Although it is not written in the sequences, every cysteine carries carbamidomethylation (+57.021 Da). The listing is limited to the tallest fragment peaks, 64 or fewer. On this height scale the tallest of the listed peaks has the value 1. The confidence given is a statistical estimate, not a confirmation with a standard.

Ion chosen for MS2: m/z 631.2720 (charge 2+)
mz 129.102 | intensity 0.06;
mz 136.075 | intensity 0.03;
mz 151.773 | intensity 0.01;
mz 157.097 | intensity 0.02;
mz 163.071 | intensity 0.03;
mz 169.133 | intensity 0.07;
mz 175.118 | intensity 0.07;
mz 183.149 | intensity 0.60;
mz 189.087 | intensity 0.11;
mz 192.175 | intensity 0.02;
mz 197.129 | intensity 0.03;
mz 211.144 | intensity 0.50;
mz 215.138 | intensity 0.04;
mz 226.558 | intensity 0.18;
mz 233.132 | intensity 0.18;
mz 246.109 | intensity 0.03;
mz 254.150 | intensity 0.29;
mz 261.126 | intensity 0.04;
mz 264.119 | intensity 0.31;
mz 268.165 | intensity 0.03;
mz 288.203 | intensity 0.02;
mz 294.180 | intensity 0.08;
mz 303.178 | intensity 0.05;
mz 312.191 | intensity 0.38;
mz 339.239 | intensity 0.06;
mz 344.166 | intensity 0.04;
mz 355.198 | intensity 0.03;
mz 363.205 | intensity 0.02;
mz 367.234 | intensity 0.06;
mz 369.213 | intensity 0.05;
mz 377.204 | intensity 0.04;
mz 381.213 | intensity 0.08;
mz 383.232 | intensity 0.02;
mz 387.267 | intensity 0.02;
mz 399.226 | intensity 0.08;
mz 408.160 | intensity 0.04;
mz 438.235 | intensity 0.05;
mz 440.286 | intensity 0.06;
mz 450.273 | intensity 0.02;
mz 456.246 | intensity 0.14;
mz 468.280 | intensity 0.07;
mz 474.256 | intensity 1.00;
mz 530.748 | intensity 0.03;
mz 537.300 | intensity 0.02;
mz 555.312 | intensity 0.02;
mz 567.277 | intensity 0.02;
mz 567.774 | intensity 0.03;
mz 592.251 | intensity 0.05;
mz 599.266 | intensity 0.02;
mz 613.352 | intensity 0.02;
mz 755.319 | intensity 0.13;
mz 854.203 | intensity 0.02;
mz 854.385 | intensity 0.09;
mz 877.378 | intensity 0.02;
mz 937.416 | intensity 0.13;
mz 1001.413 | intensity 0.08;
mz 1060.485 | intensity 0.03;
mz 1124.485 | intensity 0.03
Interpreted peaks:
175.118	y1 +R
303.178	y2 +Q
592.251	y4 +CE
755.319	y5 +Y
854.385	y6 +V
1001.413	y7 +M[+15.9949]
261.126	b2 +M[+15.9949]I
408.160	b3 +M[+15.9949]
937.416	y7-CH4SO
197.129	b2-CH4SO
344.166	b3-CH4SO
233.132	a2
136.075	imm. Y
First choice: M[+15.9949]IM[+15.9949]VYCEQR [90%]
Formula: C51H84N14O17S3 | Calculated mass: 1260.5301 Da | Precursor error: -0.5 ppm | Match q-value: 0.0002 | Protein: Electron transfer flavoprotein, alpha subunit (Ferpe_1162, H9UCL8) | Protein's organism: Fervidobacterium pennivorans | Neutral mass: 1260.529 Da

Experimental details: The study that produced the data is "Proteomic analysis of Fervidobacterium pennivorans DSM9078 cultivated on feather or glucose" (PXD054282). Species of origin: Fervidobacterium pennivorans DSM 9078. Experimental condition: strain: DSM 9078; genome: CP003260. Enzyme: trypsin. Mass spectrometer: Orbitrap Exploris 480.